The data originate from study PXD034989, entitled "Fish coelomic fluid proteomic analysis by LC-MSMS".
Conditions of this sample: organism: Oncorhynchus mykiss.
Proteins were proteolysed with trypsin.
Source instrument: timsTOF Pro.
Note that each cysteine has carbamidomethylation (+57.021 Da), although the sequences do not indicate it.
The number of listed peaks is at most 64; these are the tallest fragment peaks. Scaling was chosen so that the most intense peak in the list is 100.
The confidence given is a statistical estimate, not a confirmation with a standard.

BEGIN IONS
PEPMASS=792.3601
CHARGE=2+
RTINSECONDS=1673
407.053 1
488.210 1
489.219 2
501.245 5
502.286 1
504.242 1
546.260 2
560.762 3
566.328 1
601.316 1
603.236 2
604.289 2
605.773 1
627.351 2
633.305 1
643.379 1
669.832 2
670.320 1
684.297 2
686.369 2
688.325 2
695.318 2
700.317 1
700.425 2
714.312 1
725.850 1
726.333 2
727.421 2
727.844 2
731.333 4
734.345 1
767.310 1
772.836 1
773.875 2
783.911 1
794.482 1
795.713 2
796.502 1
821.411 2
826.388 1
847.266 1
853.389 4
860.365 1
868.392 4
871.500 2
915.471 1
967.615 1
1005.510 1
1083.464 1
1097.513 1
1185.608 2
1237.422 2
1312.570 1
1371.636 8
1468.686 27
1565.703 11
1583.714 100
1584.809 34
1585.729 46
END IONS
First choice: DPFQDIHTEYYR
P(correct): 0.99
Share of listed intensity explained: 51%
Order taken from the database: F3-Q4, T8-E9, Y10-R12
Marked peaks: 488.210 is b4 | 501.245 is y3 | 603.236 is b5 | 714.312 is y5-NH3 | 725.850 is y11-H2O^2+ | 726.333 is y11-NH3^2+ | 731.333 is y5 | 853.389 is b7 | 868.392 is y6 | 1083.464 is b9 | 1371.636 is y10 | 1468.686 is y11 | 1583.714 is prec